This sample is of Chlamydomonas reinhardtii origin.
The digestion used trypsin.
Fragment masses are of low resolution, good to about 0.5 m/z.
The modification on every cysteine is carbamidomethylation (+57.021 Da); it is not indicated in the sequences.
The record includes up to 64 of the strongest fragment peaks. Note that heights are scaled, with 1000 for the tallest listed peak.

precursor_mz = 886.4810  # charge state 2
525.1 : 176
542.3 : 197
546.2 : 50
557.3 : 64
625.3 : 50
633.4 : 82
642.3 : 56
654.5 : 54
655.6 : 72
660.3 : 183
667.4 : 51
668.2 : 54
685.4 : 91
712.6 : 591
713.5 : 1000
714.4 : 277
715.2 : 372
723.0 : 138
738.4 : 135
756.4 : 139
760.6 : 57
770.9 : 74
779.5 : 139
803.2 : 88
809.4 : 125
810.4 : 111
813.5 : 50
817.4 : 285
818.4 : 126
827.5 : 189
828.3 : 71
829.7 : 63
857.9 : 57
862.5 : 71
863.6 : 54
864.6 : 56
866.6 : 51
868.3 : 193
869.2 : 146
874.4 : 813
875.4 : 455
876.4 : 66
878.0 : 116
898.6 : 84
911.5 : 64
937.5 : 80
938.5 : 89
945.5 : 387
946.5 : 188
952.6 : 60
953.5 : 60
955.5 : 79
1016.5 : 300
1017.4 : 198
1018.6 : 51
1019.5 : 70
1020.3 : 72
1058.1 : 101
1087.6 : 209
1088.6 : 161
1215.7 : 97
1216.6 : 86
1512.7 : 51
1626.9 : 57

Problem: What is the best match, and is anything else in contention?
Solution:
* TLLTQQAAAGPSSASQLK: high, 99%

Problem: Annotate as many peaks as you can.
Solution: 546.2 (y5+) | 633.4 (y6+) | 817.4 (y8+) | 874.4 (y9+) | 945.5 (y10+) | 1016.5 (y11+) | 1087.6 (y12+) | 1215.7 (y13+) | 723.0 (y15++) | 779.5 (y16++) | 557.3 (b5+) | 685.4 (b6+) | 756.4 (b7+) | 827.5 (b8+) | 898.6 (b9+) | 955.5 (b10+) | 1512.7 (b16+) | 667.4 (b6-H2O+) | 668.2 (b6-NH3+) | 738.4 (b7-H2O+) | 809.4 (b8-H2O+) | 937.5 (b10-H2O+) | 938.5 (b10-NH3+) | 818.4 (y8+ isotope) | 828.3 (b8+ isotope) | 875.4 (y9+ isotope) | 946.5 (y10+ isotope) | 1017.4 (y11+ isotope) | 1088.6 (y12+ isotope) | 1216.6 (y13+ isotope)

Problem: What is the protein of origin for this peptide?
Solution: Enhancer of polycomb-like protein (CHLRE_03g196400v5, A0A2K3DYQ1), residues 800 to 817.

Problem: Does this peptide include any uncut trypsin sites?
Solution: No missed cleavages.

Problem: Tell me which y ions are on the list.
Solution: y5, y6, y8, y9, y10, y11, y12, y13, y15 and y16.

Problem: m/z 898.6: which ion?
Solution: m/z 898.6: b9+, the first 9 residues (TLLTQQAAA), charge 1+.